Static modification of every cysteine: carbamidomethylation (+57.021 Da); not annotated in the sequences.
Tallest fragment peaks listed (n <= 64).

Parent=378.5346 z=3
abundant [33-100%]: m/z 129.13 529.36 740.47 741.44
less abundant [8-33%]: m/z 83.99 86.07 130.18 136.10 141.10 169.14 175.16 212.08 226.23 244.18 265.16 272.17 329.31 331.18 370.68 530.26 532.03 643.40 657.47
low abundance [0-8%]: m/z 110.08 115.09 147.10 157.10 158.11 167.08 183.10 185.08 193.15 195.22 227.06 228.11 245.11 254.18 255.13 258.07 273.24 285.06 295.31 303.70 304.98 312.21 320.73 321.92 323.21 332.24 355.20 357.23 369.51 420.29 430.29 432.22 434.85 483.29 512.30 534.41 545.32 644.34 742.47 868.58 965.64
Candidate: APPKPNPCPR 99%
Molecular formula: C49H80N16O13S | Calculated mass: 1132.5811 Da | Error: +0.7 ppm | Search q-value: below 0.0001 | From protein: Cytochrome b5 family heme/steroid binding domain-containing protein (TGME49_276990, A0A125YP82) | Position in protein: 63-72 | Taxon: Toxoplasma gondii | Precursor neutral mass: 1132.582 Da
Peak assignments:
mz,ion
740.47,y6+
529.36,y4+
741.44,y6+ M+1
141.10,a2+
530.26,y4+ M+1
370.68,y6++
265.16,y4++
175.16,y1+
272.17,y2+
532.03,y9++
643.40,y5+
169.14,b2+
483.29,y8++
512.30,y4-NH3+
434.85,y7++
432.22,y3+
965.64,y8+
254.18,y2-H2O+
644.34,y5+ M+1
868.58,y7+

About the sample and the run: The sample is from Toxoplasma gondii. Isolated conoid preparation run on 12% Bis-Tris SDS-PAGE, lanes cut into three sections and pooled, in-gel trypsin digestion; 2 h gradient on C18 CSH nanocolumn, Orbitrap Eclipse OT-IT-HCD. Enzymatic digestion was performed using trypsin. The instrument in this experiment was Orbitrap Eclipse. Fragment tolerance: 0.5 m/z.